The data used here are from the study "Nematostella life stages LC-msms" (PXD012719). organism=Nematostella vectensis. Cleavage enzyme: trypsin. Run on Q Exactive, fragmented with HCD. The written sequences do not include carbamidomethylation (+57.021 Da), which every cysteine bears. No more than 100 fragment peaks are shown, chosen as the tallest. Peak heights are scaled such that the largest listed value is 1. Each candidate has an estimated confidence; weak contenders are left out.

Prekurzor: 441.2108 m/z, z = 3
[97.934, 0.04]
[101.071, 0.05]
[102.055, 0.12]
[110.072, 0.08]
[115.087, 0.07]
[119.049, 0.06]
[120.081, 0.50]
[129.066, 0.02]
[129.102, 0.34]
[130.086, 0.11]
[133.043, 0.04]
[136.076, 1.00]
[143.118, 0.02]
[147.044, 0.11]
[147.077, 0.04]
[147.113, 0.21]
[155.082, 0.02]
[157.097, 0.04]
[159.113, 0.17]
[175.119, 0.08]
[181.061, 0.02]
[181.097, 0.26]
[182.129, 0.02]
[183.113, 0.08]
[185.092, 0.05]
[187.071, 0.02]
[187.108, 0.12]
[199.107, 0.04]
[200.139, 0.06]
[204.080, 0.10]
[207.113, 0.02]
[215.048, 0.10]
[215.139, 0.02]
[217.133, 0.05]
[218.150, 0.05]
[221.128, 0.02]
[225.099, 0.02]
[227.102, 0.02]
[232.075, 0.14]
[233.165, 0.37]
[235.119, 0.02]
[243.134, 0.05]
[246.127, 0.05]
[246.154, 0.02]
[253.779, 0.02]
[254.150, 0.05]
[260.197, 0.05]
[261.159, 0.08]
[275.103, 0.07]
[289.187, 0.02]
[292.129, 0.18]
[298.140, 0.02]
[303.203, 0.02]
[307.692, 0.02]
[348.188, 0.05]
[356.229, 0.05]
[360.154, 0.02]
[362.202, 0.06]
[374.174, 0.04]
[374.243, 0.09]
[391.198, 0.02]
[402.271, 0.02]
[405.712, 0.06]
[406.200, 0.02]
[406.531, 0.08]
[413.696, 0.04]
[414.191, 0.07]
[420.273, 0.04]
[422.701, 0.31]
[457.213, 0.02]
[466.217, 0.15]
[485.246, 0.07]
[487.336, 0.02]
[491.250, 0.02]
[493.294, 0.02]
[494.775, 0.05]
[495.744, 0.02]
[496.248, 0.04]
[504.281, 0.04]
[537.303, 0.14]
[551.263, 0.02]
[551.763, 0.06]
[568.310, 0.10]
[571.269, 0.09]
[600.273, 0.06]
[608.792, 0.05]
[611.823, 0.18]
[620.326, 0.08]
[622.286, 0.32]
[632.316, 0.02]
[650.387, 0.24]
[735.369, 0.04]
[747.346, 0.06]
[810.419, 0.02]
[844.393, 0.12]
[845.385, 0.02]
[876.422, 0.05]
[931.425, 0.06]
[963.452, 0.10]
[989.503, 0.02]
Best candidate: YQVSPFDHSNK (99%)
Mods: none | Elemental formula: C59H84N16O19 | Mass error: +0.5 ppm | Intensity explained: 44% | Bond coverage: 9 of 10 | From protein: Multifunctional fusion protein (NEMVEDRAFT_v1g186547, A7S7A5) | Residues: 69-79 | Protein's organism: Nematostella vectensis | Stretches of unproven order: Y1-Q2
Fragment annotation:
| m/z | ion |
|---|---|
| 101.071 | imm Q |
| 110.072 | imm H |
| 120.081 | imm F |
| 129.102 | y1-H2O+ |
| 130.086 | y1-NH3+ |
| 136.076 | imm Y |
| 147.113 | y1+ |
| 261.159 | y2+ |
| 275.103 | b2-NH3+ |
| 292.129 | b2+ |
| 348.188 | y3+ |
| 360.154 | int(PFD) |
| 374.174 | y6++ |
| 391.198 | b3+ |
| 413.696 | y7-H2O++ |
| 414.191 | y7-NH3++ |
| 422.701 | y7++ |
| 457.213 | y8-H2O++ |
| 466.217 | y8++ |
| 485.246 | y4+ |
| 571.269 | y10-NH3++ |
| 600.273 | y5+ |
| 747.346 | y6+ |
| 844.393 | y7+ |
| 931.425 | y8+ |